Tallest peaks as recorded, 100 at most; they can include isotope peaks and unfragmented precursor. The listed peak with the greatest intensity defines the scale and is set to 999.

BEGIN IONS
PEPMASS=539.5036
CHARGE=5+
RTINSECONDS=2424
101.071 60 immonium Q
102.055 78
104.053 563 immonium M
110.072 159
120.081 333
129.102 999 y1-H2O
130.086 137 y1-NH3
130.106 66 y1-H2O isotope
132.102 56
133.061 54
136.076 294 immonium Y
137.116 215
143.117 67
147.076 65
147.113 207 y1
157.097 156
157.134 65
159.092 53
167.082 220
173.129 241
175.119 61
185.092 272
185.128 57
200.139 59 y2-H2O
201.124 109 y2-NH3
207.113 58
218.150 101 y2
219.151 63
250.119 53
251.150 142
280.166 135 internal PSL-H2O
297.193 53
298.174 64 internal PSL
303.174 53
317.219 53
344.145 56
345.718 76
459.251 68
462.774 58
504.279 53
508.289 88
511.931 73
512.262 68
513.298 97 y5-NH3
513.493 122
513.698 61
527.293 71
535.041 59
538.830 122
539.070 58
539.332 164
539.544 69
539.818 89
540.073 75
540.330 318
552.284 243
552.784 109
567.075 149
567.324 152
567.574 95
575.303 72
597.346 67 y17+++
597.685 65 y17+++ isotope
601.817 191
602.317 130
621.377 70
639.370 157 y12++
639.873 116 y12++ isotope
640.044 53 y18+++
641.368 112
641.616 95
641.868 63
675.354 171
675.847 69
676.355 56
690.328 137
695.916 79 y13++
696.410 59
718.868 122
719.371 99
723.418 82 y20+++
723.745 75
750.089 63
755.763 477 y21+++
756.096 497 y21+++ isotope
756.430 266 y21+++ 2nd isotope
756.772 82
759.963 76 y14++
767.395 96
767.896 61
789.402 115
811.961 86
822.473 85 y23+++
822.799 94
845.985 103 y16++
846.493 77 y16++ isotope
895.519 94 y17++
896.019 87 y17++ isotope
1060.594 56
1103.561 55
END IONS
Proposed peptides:
- MPSLPSYKVGDKIATRKAYGQALAK (99%)
Modifications: none
Calculated mass: 2692.4734 Da
Precursor error: +3.0 ppm
Cleavages seen: 11 of 24
Stretches of unproven order: M1-P2, S3-L4, S6-Y7, G10-D11, A14-L23

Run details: The biological source of the sample is Homo sapiens. The peptides result from digestion with trypsin. Fragmented by HCD.